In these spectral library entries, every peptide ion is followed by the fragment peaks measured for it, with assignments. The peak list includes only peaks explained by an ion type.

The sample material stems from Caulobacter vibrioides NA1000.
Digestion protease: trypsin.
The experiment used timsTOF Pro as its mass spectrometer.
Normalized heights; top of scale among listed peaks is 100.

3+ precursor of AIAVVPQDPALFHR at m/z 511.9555
270.182=4(AVV internal) 325.189=8(VPQ internal) 341.146=35(PQD internal) 440.217=13(VPQD internal) 459.248=11(y3+)
483.746=4(y8-NH3++) 509.237=5(PQDPA internal) 532.267=10(y9-NH3++) 572.329=7(y4+) 590.321=6(y10++)
643.366=11(y5+) 723.395=10(y6-NH3+) 740.420=100(y6+) 855.442=23(y7+) 983.506=13(y8+)
1080.561=83(y9+)
Reliability: 0.99

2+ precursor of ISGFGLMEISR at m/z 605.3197
240.134=8(b3-H2O+) 245.126=2(y2-NH3+) 258.143=4(b3+) 261.088=2(ME internal) 262.117=5(GFG internal)
262.151=4(y2+) 292.127=2(SGF internal) 302.153=2(GLM internal) 318.179=2(FGL internal) 349.151=6(SGFG internal)
375.235=12(y3+) 431.195=1(GLME internal) 434.241=9(a5+) 444.224=4(b5-H2O+) 462.234=8(b5+)
476.749=4(y8++) 486.265=1(y4-H2O+) 504.277=24(y4+) 547.324=4(a6+) 557.311=2(b6-H2O+)
575.318=3(b6+) 617.310=2(y5-H2O+) 618.291=2(y5-NH3+) 635.319=74(y5+) 748.401=27(y6+)
788.392=1(y7-NH3+) 805.424=100(y7+) 835.401=2(b8+) 952.491=18(y8+) 991.504=7(y9-H2O+)
1009.513=58(y9+) 1078.537=12(y10-H2O+) 1096.545=63(y10+) 1209.626=5(parent+)
Reliability: 0.99

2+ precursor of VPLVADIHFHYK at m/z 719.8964
292.198=10(b3-H2O+) 310.172=8(y2+) 448.200=5(FHY internal) 480.314=5(b5+) 565.294=6(y9++)
565.318=11(b10++) 594.302=7(y4+) 609.360=5(PLVADI internal) 621.834=6(y10++) 646.845=6(b11++)
670.364=37(y11++) 711.386=10(parent-NH3++) 731.362=14(y5+) 959.485=4(y7+) 1030.517=18(y8+)
1129.597=42(b10+) 1242.679=5(y10+) 1339.725=100(y11+) 1438.795=62(parent+)
Reliability: 0.99

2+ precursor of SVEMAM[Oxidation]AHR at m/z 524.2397
316.149=12(b3+) 383.216=12(y3+) 422.181=12(y7-H2O++) 431.183=14(y7++) 447.192=11(b4+)
518.225=11(b5+) 601.283=15(y5+) 668.328=60(y6-CH4SO+) 732.328=66(y6+) 797.375=100(y7-CH4SO+)
861.370=48(y7+)
Reliability: 0.99

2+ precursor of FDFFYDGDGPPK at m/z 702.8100
235.105=6(a2+) 263.104=19(b2+) 267.151=6(FF-CO internal) 295.142=9(FF internal) 341.216=14(y3+)
398.239=34(y4+) 410.173=27(b3+) 498.226=4(y9++) 539.237=4(b4-H2O+) 570.288=29(y6+)
573.232=12(DFFY internal) 685.314=47(y7+) 848.378=100(y8+) 995.440=9(y9+) 1142.518=35(y10+)
Reliability: 0.99